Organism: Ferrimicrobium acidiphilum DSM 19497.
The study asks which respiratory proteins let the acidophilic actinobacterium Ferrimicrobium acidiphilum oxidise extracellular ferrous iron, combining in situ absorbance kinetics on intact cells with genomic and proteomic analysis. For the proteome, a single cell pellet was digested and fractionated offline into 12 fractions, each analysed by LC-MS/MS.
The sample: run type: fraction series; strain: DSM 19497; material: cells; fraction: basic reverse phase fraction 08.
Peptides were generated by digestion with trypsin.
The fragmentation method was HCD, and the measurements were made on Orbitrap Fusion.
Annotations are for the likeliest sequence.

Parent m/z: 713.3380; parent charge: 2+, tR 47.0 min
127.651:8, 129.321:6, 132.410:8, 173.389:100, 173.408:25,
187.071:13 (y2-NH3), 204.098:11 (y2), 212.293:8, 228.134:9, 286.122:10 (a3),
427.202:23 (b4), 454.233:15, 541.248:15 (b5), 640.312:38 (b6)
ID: C(+39.99)GILNVEPVAADQG
Conf.: 35%